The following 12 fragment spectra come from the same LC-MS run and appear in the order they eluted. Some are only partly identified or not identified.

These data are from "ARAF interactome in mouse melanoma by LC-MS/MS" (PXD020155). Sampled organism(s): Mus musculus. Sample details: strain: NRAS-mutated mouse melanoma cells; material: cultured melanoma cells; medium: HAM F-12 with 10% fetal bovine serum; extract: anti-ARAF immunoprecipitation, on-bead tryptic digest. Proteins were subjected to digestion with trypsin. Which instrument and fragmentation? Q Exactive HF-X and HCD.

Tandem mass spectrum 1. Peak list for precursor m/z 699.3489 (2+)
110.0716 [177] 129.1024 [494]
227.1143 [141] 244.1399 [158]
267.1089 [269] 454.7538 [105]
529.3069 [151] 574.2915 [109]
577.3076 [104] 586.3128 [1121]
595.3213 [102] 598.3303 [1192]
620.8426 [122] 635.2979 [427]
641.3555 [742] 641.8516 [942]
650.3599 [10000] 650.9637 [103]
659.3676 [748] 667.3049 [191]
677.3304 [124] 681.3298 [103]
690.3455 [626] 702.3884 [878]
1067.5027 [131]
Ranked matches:
#1 SRVSVS(ph)PGRTSGK	90%
Calculated monoisotopic mass: 1396.6824 Da
Mass error: +0.6 ppm
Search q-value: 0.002
Ion assignments: 702.3884 -> y7 | 244.1399 -> b2 | 529.3069 -> b5 | 129.1024 -> y1-H2O | 227.1143 -> b2-NH3 | 598.3303 -> b6-H3PO4 | 454.7538 -> b9-H3PO4++ | 577.3076 -> b12-H3PO4++ | 650.3599 -> parent-H3PO4++ | 690.3455 -> parent-H2O++

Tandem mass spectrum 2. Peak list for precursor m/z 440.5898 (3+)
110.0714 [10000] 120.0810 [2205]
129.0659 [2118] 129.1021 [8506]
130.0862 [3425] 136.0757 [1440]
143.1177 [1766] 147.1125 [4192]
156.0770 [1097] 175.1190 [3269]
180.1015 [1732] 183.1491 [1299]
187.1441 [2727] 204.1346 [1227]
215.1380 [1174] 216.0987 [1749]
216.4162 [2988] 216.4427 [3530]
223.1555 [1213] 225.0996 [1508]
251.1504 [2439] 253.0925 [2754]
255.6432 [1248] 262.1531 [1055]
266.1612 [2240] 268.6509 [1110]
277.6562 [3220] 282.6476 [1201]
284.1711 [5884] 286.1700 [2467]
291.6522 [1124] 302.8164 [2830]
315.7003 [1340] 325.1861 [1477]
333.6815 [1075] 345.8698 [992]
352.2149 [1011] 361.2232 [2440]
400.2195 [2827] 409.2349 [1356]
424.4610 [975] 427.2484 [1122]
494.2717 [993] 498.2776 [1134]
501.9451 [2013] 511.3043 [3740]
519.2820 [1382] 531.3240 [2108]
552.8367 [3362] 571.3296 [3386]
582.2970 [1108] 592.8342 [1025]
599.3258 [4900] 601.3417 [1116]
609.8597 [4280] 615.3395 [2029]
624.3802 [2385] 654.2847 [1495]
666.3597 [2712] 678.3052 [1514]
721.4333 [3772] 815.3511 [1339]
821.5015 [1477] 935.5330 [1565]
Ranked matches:
#1 TNAR(me2)GAPLNIHK	85%
Calculated monoisotopic mass: 1318.7470 Da
Mass error: +0.5 ppm
Ion assignments: 147.1125 -> y1 | 284.1711 -> y2 | 511.3043 -> y4 | 624.3802 -> y5 | 721.4333 -> y6 | 361.2232 -> y6++ | 552.8367 -> y10++ | 609.8597 -> y11++ | 216.0987 -> b2 | 599.3258 -> b6 | 129.1021 -> y1-H2O | 130.0862 -> y1-NH3 | 266.1612 -> y2-H2O | 494.2717 -> y4-NH3 | 601.3417 -> y11-NH3++ | 255.6432 -> b5-H2O++ | 582.2970 -> b6-NH3 | 291.6522 -> b6-NH3++ | 571.3296 -> a6 | 325.1861 -> internal PLN | 110.0714 -> imm H

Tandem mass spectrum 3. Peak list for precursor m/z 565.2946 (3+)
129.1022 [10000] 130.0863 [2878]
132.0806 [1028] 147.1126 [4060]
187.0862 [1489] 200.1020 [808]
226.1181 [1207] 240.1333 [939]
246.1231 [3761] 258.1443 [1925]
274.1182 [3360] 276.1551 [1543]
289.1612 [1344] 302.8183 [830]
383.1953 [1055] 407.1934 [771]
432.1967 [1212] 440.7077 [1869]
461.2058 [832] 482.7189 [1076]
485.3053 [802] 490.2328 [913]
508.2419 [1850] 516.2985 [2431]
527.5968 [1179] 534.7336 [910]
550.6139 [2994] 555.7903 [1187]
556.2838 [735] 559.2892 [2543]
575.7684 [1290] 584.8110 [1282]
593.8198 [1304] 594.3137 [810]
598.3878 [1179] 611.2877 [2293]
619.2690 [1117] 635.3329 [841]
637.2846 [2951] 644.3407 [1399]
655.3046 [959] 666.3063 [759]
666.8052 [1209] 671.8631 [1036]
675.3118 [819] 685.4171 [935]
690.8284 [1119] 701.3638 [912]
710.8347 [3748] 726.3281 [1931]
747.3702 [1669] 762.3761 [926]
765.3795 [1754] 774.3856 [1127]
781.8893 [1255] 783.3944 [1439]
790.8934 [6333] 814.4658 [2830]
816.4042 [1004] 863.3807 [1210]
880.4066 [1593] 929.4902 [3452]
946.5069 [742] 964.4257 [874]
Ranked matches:
#1 LGGK(me3)LSSEDKETMEK	85%
Calculated monoisotopic mass: 1692.8604 Da
Mass error: +0.9 ppm
Ion assignments: 147.1126 -> y1 | 276.1551 -> y2 | 407.1934 -> y3 | 508.2419 -> y4 | 637.2846 -> y5 | 765.3795 -> y6 | 383.1953 -> y6++ | 880.4066 -> y7 | 440.7077 -> y7++ | 762.3761 -> y13++ | 790.8934 -> y14++ | 527.5968 -> y14+++ | 598.3878 -> b6 | 685.4171 -> b7 | 814.4658 -> b8 | 929.4902 -> b9 | 593.8198 -> b11++ | 644.3407 -> b12++ | 774.3856 -> b14++ | 129.1022 -> y1-H2O | 130.0863 -> y1-NH3 | 258.1443 -> y2-H2O | 490.2328 -> y4-H2O | 619.2690 -> y5-H2O | 747.3702 -> y6-H2O | 863.3807 -> y7-NH3 | 432.1967 -> y7-NH3++ | 781.8893 -> y14-H2O++ | 584.8110 -> b11-H2O++ | 635.3329 -> b12-H2O++ | 559.2892 -> parent-H2O+++

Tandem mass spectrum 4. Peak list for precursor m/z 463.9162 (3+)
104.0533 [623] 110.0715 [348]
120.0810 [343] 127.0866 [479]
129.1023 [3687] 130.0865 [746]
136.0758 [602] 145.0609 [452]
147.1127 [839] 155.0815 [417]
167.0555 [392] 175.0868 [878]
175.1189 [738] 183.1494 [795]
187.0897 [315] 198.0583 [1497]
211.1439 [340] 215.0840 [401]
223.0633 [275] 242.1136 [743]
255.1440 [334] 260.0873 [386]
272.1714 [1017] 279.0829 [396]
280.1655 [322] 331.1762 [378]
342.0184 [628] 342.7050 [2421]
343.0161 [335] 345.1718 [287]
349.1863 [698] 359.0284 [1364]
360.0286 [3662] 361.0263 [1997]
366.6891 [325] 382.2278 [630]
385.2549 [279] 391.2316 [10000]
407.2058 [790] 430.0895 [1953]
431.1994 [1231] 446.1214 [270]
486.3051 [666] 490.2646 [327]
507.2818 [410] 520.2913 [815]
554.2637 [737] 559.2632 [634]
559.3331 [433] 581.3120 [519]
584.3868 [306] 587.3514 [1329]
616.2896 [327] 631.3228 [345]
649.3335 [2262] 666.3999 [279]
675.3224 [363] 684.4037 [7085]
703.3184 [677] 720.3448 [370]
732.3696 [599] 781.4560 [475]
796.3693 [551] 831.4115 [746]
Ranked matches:
#1 GMRVDGSKPIW(ox)K	40%
Ion assignments: 147.1127 -> y1 | 349.1863 -> y2 | 559.3331 -> y4 | 280.1655 -> y4++ | 345.1718 -> b3 | 559.2632 -> b5 | 616.2896 -> b6 | 703.3184 -> b7 | 831.4115 -> b8 | 129.1023 -> y1-H2O | 130.0865 -> y1-NH3 | 331.1762 -> y2-H2O | 407.2058 -> b8-H2O++ | 675.3224 -> a7 | 104.0533 -> imm M

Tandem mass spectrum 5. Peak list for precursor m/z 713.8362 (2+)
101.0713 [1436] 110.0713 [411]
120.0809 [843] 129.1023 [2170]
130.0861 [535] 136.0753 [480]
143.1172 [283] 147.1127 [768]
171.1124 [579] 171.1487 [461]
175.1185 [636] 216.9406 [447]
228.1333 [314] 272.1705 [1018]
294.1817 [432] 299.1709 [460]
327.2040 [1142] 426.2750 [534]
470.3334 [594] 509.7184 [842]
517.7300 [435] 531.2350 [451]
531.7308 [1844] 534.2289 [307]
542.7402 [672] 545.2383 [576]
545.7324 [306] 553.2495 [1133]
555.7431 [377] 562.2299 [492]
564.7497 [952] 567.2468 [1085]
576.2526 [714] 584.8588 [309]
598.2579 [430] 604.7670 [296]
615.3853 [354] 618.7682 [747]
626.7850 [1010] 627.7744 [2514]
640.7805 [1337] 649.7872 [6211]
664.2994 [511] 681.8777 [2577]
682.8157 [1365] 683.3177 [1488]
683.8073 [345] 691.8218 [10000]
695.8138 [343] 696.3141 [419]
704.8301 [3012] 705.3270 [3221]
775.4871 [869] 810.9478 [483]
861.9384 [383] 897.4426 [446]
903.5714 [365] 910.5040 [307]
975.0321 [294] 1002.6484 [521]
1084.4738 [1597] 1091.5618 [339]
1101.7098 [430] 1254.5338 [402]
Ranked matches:
#1 VAQPTAEQAQAFK plus a calcium ion in place of two protons (+37.947 Da), site not determined	40%
Ion assignments: 147.1127 -> y1 | 294.1817 -> y2 | 564.7497 -> y10++ | 664.2994 -> y12++ | 171.1124 -> b2 | 299.1709 -> b3 | 129.1023 -> y1-H2O | 130.0861 -> y1-NH3 | 555.7431 -> y10-H2O++ | 143.1172 -> a2 | 704.8301 -> parent-H2O++ | 705.3270 -> parent-NH3++ | 101.0713 -> imm Q | 120.0809 -> imm F

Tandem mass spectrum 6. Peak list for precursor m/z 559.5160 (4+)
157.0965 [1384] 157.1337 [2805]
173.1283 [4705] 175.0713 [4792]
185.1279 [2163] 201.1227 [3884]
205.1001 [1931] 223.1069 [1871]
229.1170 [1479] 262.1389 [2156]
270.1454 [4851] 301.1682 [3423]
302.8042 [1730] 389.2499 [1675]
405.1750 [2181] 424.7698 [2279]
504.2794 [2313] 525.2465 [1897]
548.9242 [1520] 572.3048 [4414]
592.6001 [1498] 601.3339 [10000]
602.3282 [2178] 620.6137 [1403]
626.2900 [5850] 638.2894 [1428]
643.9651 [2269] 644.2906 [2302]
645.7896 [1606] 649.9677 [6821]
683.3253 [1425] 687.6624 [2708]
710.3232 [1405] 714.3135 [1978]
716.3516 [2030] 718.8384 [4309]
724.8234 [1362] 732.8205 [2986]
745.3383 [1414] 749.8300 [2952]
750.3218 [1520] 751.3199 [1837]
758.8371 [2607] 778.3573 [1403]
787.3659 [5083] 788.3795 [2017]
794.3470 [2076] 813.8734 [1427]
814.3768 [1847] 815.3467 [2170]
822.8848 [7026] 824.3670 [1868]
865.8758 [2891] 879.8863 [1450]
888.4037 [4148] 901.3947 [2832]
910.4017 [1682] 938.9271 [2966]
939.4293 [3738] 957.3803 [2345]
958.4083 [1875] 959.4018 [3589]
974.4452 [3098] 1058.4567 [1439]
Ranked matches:
#1 SSLATMAHAQSLVEAQPNVDK + a calcium ion in place of two protons (+37.947 Da) (site open)	90%
Ion assignments: 262.1389 -> y2 | 572.3048 -> y5 | 683.3253 -> y12++ | 718.8384 -> y13++ | 787.3659 -> y14++ | 525.2465 -> y14+++ | 822.8848 -> y15++ | 548.9242 -> y15+++ | 888.4037 -> y16++ | 592.6001 -> y16+++ | 938.9271 -> y17++ | 626.2900 -> y17+++ | 974.4452 -> y18++ | 649.9677 -> y18+++ | 687.6624 -> y19+++ | 175.0713 -> b2 | 732.8205 -> b14++ | 710.3232 -> y13-NH3++ | 778.3573 -> y14-H2O++ | 813.8734 -> y15-H2O++ | 814.3768 -> y15-NH3++ | 879.8863 -> y16-NH3++ | 270.1454 -> b3-H2O | 157.1337 -> internal LA-CO | 173.1283 -> internal SL-CO | 185.1279 -> internal LA | 201.1227 -> internal SL | 939.4293 -> y17++ isotope

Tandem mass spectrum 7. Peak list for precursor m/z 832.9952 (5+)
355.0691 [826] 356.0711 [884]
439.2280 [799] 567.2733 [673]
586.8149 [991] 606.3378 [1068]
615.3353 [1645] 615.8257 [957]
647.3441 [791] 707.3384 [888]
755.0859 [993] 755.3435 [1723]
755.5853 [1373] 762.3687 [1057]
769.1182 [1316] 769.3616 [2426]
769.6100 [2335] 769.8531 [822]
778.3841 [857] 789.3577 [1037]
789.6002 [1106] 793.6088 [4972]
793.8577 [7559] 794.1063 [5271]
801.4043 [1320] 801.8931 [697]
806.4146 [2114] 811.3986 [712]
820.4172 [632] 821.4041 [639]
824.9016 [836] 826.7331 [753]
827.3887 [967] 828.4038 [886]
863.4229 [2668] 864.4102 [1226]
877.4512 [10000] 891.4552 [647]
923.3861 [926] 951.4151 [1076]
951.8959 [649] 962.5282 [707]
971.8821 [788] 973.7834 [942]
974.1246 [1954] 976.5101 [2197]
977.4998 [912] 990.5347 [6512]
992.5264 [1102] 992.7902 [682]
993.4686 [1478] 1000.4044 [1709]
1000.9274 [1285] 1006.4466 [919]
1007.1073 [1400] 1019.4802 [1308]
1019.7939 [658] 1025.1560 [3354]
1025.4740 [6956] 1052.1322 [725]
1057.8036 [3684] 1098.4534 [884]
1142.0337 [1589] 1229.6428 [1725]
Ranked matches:
#1 AVAVHQAEALPGPS(ph)LDQWHRSAGEDNDGPVLTDEQKSR	50%
#2 AVAVHQAEALPGPSLDQWHRS(ph)AGEDNDGPVLTDEQKSR	30%
Ion assignments (top candidate): 647.3441 -> y5 | 762.3687 -> y6 | 863.4229 -> y7 | 976.5101 -> y8 | 586.8149 -> y10++ | 1229.6428 -> y11 | 615.3353 -> y11++ | 1006.4466 -> y26+++ | 1057.8036 -> y28+++ | 606.3378 -> b6 | 806.4146 -> b8 | 877.4512 -> b9 | 439.2280 -> b9++ | 990.5347 -> b10 | 567.2733 -> internal WHRS

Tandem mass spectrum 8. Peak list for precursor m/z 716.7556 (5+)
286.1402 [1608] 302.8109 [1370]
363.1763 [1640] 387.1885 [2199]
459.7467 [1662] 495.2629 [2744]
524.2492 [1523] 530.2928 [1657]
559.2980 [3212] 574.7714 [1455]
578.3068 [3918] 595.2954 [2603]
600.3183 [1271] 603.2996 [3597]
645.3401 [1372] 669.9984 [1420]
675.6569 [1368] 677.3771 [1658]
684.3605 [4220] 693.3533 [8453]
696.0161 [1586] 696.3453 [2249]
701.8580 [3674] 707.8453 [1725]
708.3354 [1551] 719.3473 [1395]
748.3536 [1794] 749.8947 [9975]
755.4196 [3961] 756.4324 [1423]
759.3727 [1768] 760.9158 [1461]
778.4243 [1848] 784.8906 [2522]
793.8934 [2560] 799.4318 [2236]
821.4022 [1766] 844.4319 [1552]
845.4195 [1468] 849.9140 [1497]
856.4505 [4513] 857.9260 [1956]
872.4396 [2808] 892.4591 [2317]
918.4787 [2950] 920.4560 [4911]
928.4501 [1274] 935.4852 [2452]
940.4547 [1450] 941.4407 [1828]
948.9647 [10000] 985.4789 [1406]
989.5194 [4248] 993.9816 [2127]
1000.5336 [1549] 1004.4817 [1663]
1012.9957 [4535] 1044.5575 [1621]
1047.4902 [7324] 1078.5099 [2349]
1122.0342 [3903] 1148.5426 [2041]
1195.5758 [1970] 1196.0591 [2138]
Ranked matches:
#1 TVPGAHPVPVYAFSMQGPTYREEASQTVGSMKR isolated at M+1	90%
Calculated monoisotopic mass: 3577.7446 Da
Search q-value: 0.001
Ion assignments: 578.3068 -> y5 | 677.3771 -> y6 | 778.4243 -> y7 | 821.4022 -> y14++ | 920.4560 -> y16++ | 948.9647 -> y17++ | 1012.9957 -> y18++ | 675.6569 -> y18+++ | 1078.5099 -> y19++ | 719.3473 -> y19+++ | 1122.0342 -> y20++ | 748.3536 -> y20+++ | 1195.5758 -> y21++ | 696.3453 -> y32^5 | 940.4547 -> y17-NH3++ | 1004.4817 -> y18-NH3++ | 363.1763 -> internal PGAH | 559.2980 -> internal PGAHPV

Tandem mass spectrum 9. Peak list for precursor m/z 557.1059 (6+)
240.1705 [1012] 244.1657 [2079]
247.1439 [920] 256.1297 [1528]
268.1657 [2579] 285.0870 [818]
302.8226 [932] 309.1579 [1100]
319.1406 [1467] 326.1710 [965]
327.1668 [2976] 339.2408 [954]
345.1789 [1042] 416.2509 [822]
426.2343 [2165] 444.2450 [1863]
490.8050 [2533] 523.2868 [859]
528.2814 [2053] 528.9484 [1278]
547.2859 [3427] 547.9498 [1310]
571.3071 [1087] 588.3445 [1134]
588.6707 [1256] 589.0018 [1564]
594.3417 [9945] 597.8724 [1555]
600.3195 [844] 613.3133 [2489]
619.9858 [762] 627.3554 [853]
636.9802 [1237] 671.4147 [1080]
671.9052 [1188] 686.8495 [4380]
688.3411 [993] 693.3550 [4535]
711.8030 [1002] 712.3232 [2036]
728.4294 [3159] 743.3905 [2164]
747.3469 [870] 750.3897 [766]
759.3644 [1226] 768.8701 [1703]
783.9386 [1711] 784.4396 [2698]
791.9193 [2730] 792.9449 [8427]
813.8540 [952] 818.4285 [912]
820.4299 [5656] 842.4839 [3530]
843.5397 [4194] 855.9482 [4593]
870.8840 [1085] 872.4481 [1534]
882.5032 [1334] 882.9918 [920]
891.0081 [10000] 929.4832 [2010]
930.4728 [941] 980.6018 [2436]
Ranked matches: no confident match

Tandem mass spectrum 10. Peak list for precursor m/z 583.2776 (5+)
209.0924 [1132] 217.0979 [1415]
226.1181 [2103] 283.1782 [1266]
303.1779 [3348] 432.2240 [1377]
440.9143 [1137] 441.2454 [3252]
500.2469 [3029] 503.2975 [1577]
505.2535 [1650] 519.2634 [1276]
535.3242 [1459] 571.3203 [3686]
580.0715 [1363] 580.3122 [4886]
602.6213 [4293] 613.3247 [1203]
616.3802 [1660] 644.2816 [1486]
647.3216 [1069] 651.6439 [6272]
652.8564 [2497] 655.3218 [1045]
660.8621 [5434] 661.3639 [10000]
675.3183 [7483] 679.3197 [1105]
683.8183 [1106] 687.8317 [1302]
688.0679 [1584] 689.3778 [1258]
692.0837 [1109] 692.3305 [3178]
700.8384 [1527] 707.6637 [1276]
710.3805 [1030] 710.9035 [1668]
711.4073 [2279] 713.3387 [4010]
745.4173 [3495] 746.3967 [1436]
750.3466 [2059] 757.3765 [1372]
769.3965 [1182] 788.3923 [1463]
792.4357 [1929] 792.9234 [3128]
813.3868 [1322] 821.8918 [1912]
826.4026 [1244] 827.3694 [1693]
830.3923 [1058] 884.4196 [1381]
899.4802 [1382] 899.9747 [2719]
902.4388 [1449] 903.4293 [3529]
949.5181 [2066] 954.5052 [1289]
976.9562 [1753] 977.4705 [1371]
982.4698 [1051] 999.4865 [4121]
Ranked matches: unassigned

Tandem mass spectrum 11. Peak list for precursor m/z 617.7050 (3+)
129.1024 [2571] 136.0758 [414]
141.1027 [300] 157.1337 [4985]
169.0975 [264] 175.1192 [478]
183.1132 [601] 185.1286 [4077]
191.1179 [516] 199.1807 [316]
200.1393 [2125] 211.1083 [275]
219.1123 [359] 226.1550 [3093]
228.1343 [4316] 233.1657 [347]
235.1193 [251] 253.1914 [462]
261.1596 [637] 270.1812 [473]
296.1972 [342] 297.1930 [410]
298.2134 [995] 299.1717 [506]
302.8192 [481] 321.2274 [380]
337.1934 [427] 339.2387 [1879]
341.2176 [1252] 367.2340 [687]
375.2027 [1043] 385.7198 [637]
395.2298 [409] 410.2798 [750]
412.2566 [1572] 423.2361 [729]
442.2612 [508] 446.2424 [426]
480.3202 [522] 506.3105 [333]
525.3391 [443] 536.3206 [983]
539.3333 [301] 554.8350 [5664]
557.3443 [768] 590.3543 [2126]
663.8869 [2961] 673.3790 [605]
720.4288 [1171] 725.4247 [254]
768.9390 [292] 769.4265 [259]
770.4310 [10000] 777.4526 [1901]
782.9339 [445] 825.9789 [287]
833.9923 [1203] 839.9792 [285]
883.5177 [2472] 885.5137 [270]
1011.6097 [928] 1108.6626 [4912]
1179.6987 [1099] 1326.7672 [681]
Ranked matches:
#1 ALLNIFAPKLPHLFTR	99%
Calculated monoisotopic mass: 1850.0931 Da
Mass error: +0.1 ppm
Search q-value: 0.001
Ion assignments: 175.1192 -> y1 | 423.2361 -> y3 | 536.3206 -> y4 | 673.3790 -> y5 | 337.1934 -> y5++ | 770.4310 -> y6 | 385.7198 -> y6++ | 883.5177 -> y7 | 442.2612 -> y7++ | 1011.6097 -> y8 | 506.3105 -> y8++ | 1108.6626 -> y9 | 554.8350 -> y9++ | 1179.6987 -> y10 | 590.3543 -> y10++ | 1326.7672 -> y11 | 663.8869 -> y11++ | 720.4288 -> y12++ | 777.4526 -> y13++ | 833.9923 -> y14++ | 185.1286 -> b2 | 298.2134 -> b3 | 412.2566 -> b4 | 525.3391 -> b5 | 768.9390 -> y13-NH3++ | 395.2298 -> b4-NH3 | 157.1337 -> a2 | 141.1027 -> internal AP-CO | 169.0975 -> internal AP | 191.1179 -> internal FA-CO | 200.1393 -> internal LN-CO | 219.1123 -> internal FA | 226.1550 -> internal PK | 228.1343 -> internal LN | 233.1657 -> internal IF-CO | 235.1193 -> internal PH | 261.1596 -> internal IF | 297.1930 -> internal APK | 339.2387 -> internal PKL | 341.2176 -> internal LLN | 375.2027 -> internal NIF | 410.2798 -> internal APKL | 446.2424 -> internal NIFA

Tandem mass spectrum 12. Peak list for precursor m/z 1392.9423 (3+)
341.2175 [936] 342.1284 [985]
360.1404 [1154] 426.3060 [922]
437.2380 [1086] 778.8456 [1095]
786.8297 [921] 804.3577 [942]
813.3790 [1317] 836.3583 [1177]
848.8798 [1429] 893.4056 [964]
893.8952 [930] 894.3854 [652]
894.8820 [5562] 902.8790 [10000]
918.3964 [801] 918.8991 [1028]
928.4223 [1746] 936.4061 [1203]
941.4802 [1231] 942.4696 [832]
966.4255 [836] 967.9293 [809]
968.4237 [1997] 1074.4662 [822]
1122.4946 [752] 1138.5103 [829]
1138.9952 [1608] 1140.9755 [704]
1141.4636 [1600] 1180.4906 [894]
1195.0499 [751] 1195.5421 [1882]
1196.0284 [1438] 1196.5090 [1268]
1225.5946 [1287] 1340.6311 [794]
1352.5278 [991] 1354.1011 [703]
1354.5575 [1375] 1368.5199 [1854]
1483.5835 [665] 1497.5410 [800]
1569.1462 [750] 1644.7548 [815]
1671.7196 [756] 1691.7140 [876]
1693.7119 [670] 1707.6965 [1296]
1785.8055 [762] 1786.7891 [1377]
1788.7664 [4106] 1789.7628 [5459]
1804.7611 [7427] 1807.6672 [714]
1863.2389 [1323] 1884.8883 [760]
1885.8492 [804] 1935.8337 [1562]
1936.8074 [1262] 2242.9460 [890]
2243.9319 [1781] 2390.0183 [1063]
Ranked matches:
#1 LGLGIDEDEVTAEEPSAAVPDEIPPLEGDEDASRMEEVD plus a calcium ion in place of two protons (+37.947 Da), site not determined	40%
Ion assignments: 936.4061 -> y8 | 1180.4906 -> y10 | 1352.5278 -> y12 | 1691.7140 -> y15 | 1788.7664 -> y16 | 894.8820 -> y16++ | 2242.9460 -> y20 | 1804.7611 -> y33++ | 341.2175 -> b4 | 1693.7119 -> b16 | 918.3964 -> y8-H2O | 342.1284 -> internal PDE | 437.2380 -> internal EIPP | 1789.7628 -> y16 isotope | 2243.9319 -> y20 isotope